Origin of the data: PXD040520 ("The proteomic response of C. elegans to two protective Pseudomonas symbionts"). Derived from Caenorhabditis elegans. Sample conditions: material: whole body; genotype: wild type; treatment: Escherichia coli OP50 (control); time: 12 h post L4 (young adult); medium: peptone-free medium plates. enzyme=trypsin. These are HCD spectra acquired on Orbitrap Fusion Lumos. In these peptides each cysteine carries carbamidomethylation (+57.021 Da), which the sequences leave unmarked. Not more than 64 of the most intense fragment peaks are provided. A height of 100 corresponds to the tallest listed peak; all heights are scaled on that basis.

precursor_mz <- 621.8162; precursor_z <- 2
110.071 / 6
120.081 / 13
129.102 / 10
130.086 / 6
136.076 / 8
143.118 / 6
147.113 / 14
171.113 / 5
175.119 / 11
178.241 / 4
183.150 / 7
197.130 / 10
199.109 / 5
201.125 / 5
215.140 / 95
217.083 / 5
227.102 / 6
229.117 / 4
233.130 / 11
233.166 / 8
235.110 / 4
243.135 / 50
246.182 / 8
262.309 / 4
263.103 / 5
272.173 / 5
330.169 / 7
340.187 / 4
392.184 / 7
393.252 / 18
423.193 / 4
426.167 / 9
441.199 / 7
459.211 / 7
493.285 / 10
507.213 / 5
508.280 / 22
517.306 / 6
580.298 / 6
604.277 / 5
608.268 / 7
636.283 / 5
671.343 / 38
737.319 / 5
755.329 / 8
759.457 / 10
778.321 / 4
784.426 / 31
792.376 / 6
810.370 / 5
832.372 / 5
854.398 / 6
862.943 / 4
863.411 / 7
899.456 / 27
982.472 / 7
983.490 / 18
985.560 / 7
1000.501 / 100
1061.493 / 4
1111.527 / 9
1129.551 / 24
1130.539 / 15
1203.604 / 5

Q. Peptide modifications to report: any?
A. No.

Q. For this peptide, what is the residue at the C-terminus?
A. Lysine, symbol K.

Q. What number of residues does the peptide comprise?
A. It contains 10 residues.

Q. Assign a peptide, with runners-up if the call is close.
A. LETDLYDFVK, confident

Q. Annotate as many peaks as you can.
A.
y8 1000.501
a2 215.140
b2 243.135
y5 671.343
y6 784.426
y7 899.456
y9 1129.551
y4 508.280
y3 393.252
y1 147.113
imm(F) 120.081
y1-H2O 129.102
y9-H2O 1111.527
int. YDF 426.167
imm(Y) 136.076
y2 246.182
int. DLY 392.184
b4 459.211
int. TDL 330.169
b4-H2O 441.199
y1-NH3 130.086
int. TD 217.083
int. DL-CO 201.125
int. DLYD 507.213
int. DF 263.103
b7-H2O 832.372
int. DF-CO 235.110
int. DL 229.117

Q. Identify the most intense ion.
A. The ion observed at m/z 1000.501 is y8. It represents the last 8 residues (TDLYDFVK), charge 1+.

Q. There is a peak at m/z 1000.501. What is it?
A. m/z 1000.501 is identified as y8, representing the last 8 residues (TDLYDFVK), charge 1+.

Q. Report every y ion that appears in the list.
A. y1, y2, y3, y4, y5, y6, y7, y8 and y9.

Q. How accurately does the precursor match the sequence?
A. The deviation from the calculated m/z of 621.8163 is -0.1 ppm.